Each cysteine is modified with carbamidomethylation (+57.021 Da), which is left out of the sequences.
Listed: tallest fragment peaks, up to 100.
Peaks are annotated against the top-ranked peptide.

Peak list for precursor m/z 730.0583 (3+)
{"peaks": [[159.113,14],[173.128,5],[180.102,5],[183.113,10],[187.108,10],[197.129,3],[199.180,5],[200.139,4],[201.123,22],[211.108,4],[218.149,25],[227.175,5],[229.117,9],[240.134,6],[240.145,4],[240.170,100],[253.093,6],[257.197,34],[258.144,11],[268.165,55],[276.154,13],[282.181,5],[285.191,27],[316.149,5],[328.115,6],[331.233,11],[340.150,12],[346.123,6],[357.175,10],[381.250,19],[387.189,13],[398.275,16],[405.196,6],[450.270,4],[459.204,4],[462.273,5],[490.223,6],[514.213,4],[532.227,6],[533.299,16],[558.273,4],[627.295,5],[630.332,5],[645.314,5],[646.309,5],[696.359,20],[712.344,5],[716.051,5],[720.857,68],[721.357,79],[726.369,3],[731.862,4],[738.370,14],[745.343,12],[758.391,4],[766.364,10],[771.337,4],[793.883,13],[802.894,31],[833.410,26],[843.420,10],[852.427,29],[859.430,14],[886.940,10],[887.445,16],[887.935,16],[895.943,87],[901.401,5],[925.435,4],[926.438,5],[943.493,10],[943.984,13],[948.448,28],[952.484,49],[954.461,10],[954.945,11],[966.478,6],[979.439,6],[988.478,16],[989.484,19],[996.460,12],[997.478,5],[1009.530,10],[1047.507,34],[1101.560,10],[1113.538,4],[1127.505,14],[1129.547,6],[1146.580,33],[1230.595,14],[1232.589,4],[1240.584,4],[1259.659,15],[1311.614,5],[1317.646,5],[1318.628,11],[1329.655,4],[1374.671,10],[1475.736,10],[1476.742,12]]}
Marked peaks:
276.15: y2 +EK
405.20: y3 +E
696.36: y5 +YK
833.41: y6 +H
948.45: y7 +D
1047.51: y8 +V
1146.58: y9 +V
1259.66: y10 +I
630.33: y10^2
1374.67: y11 +D
1475.74: y12 +T
738.37: y12^2
802.89: y13^2 +E
852.43: y14^2 +V
895.94: y15^2 +S
952.48: y16^2 +I
285.19: b2 +[Carbamyl]-KL
398.28: b3 +I
258.14: y2-18
387.19: y3-18
1129.55: y9-17
793.88: y13-18^2
843.42: y14-18^2
886.94: y15-18^2
268.17: b2-17
381.25: b3-17
257.20: a2
159.11: int. SV-28
173.13: int. IS-28
183.11: int. IS-18
187.11: int. SV
199.18: int. LI-28
201.12: int. IS
211.11: int. VE-18
227.18: int. LI
229.12: int. VE
253.09: int. DH
316.15: int. SVE
328.12: int. ETD-18
346.12: int. ETD
459.20: int. ETDI
887.45: y15-18^2 M+1
1476.74: y12 M+1
First choice: [Carbamyl]-KLISVETDIVVDHYKEEK
How sure: 98%
Modifications: carbamylation on the N-terminus
Calculated monoisotopic mass: 2187.1423 Da
Mass error: +4.9 ppm
Backbone bonds with an ion: 14 of 17
Protein: Heat shock protein 75 kDa, mitochondrial (TRAP1, Q12931)
Position in protein: 546-563
Residues whose order the peaks leave open: K1-L2, Y14-K15, E17-K18

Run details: The specimen is from Homo sapiens. The sample: strain: LoVo. Proteolytic enzyme: trypsin. Fragmentation technique: HCD.